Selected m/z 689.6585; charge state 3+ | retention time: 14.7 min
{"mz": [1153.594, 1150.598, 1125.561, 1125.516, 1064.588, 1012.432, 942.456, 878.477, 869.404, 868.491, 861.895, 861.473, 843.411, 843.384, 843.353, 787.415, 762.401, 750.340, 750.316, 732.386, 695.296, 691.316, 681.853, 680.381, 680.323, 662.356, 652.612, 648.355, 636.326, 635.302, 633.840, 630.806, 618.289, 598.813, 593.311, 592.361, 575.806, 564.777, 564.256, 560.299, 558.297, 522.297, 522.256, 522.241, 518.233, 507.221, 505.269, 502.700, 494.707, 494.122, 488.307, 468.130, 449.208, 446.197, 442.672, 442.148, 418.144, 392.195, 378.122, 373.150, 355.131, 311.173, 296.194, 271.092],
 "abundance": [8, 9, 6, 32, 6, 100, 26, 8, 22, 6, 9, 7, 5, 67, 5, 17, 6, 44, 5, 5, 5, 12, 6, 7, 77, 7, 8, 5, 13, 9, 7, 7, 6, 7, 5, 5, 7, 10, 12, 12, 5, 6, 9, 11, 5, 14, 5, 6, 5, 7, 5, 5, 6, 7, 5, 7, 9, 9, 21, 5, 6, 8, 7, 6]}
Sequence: REYSVDFDIVYGTPDYK
Certainty: very likely
Elemental formula: C95H135N21O31; Monoisotopic mass: 2065.9633 Da; Intensity explained: 47%; Bonds covered: 7 of 16; Precursor neutral mass: 2065.954 Da; Peptide ends: one end was not made by the enzyme; Order not fixed by the main ion series: R1-Y3, S4-D6, F7-D8, G12-T13, P14-K17
Fragment matches:
m/z 449.208: b3
m/z 518.233: b4-H2O
m/z 522.256: y4
m/z 618.289: b5-NH3
m/z 680.323: y6
m/z 750.340: b6
m/z 843.384: y7
m/z 942.456: y8
m/z 1012.432: b8
m/z 1125.516: b9

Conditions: Proteins were subjected to digestion with trypsin. The instrument was timsTOF Pro, and the fragmentation method was CID.